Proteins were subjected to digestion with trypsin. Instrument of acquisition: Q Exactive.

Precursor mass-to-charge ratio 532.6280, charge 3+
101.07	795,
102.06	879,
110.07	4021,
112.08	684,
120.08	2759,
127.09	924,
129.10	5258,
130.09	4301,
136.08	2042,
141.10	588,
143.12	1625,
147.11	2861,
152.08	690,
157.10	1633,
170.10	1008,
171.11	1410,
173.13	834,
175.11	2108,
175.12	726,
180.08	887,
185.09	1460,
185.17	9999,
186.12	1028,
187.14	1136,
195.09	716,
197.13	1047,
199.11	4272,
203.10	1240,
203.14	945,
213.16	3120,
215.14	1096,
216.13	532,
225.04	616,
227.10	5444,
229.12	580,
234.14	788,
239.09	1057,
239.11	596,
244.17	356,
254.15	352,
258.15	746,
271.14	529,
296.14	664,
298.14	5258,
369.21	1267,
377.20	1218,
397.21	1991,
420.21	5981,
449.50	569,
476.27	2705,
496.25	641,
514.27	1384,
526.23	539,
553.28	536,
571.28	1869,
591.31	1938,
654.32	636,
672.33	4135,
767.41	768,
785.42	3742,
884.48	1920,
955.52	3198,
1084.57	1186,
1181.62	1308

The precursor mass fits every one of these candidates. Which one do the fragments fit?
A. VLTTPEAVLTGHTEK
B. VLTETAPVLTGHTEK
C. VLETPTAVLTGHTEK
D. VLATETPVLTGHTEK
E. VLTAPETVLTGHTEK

Answer: A

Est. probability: 0.99
Fragment ions: [(102.06, "E immonium"), (110.07, "H immonium"), (129.10, "y1-H2O"), (130.09, "y1-NH3"), (143.12, "internal-AV-CO"), (147.11, "y1"), (171.11, "internal-AV"), (175.11, "internal-TT-CO"), (185.09, "internal-TT-H2O"), (185.17, "a2"), (187.14, "internal-LT-CO"), (195.09, "internal-GH"), (197.13, "internal-LT-H2O"), (199.11, "internal-TP"), (203.10, "internal-TT"), (213.16, "b2"), (215.14, "internal-LT"), (227.10, "internal-PE"), (239.11, "internal-HT"), (258.15, "y2-H2O"), (296.14, "internal-TGH"), (298.14, "internal-PEA"), (377.20, "y3"), (397.21, "internal-PEAV"), (496.25, "y4-H2O"), (514.27, "y4"), (553.28, "y5-H2O"), (571.28, "y5"), (591.31, "y11²⁺"), (654.32, "y6-H2O"), (672.33, "y6"), (767.41, "y7-H2O"), (785.42, "y7"), (884.48, "y8"), (955.52, "y9"), (1084.57, "y10"), (1181.62, "y11")]